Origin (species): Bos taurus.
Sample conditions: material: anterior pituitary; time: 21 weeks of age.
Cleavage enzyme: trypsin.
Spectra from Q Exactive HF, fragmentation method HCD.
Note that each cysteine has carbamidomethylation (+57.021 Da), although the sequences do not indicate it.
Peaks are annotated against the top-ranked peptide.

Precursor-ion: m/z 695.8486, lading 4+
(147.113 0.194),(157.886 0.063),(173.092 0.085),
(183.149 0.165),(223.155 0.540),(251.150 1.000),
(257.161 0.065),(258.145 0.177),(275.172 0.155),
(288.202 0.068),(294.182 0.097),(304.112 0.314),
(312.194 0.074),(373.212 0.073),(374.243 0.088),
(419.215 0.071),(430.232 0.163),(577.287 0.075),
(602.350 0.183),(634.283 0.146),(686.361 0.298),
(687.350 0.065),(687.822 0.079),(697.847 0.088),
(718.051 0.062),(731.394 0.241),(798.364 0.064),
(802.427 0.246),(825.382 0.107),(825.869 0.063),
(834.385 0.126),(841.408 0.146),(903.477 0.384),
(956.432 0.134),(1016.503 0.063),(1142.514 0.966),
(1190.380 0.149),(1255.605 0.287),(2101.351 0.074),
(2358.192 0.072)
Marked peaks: 147.11 (y1), 257.16 (y2-H2O), 258.15 (y2-NH3), 275.17 (y2), 294.18 (int(TPL-H2O)), 312.19 (int(TPL)), 374.24 (y3), 602.35 (y5), 634.28 (b5), 697.85 (b12^2+), 731.39 (y6), 802.43 (y7), 825.38 (b15-H2O^2+), 825.87 (b15-NH3^2+), 834.39 (b15^2+), 903.48 (y8), 1016.50 (b19-H2O^2+)
Likeliest peptide: KFQDDPDGLHQLDGTPLTAEDIVQK (prob. 0.90)
Monoisotopic mass: 2779.3665 Da
Error: -0.4 ppm
Intensity explained: 33%
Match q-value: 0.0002
Protein: Secretogranin-3 (SCG3, A6QLI2)
Residues: 133-157
Neutral mass: 2779.365 Da
Order not shown by the fragments: K1-D5, P6-L12, D13-T15, P16-L17, D21-I22
Likely co-fragmented peptide: HLWDYTFGPEK [z=2] - 251.15 (b2), 430.23 (y4), 841.41 (y7), 956.43 (y8), 1142.51 (y9), 1255.61 (y10)